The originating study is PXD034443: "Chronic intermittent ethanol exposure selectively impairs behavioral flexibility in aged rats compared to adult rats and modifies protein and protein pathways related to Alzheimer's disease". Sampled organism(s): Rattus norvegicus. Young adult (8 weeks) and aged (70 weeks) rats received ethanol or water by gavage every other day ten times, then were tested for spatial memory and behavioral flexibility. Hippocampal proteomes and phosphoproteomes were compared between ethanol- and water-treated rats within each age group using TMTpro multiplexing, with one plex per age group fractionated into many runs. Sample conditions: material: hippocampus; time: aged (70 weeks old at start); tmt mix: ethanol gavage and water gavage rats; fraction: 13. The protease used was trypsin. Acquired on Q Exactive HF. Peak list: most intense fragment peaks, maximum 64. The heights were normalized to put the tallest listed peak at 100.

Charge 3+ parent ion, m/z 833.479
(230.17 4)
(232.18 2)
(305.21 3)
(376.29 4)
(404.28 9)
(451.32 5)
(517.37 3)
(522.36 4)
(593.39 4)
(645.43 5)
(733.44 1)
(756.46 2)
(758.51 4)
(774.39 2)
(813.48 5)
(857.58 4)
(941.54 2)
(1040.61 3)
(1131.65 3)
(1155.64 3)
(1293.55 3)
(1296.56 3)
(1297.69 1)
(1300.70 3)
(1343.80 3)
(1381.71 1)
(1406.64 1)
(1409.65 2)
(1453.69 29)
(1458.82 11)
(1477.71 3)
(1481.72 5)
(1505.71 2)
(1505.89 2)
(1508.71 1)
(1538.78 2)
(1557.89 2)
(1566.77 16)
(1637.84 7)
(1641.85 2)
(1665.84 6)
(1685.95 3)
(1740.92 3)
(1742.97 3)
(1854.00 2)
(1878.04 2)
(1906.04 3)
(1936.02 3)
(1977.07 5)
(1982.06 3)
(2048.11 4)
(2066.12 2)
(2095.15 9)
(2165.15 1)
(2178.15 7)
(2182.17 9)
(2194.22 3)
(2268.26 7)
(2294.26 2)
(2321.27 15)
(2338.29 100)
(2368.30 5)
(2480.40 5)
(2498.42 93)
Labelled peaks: 451.32 (y1) | 522.36 (y2) | 593.39 (y3) | 756.46 (y4) | 813.48 (y5) | 941.54 (y6) | 1040.61 (y7) | 1155.64 (y8) | 1641.85 (y12) | 1740.92 (y13) | 1854.00 (y14) | 1982.06 (y15) | 2095.15 (y16) | 404.28 (b1) | 517.37 (b2) | 645.43 (b3) | 758.51 (b4) | 857.58 (b5) | 1343.80 (b9) | 1458.82 (b10) | 1557.89 (b11) | 1685.95 (b12) | 1742.97 (b13) | 1906.04 (b14) | 1977.07 (b15) | 2048.11 (b16) | 376.29 (a1) | 1878.04 (a14) | 2498.42 (p) | 305.21 (whole tag)
Shortlist: {"[TMTpro]-VLQIVTNRDDVQGYAAK[TMTpro]": "high, 99%"}
Mods: a TMTpro tag on the N-terminus and a TMTpro tag on K17 | Molecular formula: C98[13C]14H186N26[15N]4O33 | Calculated mass: 2497.4150 Da | Explained intensity: 44% | Backbone bonds with an ion: 13 of 16 | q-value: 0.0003 | Protein match: AP-2 complex subunit alpha (Ap2a1, A0A8I6A4J2) | Position in protein: 500-516 | Precursor neutral mass: 2497.415 Da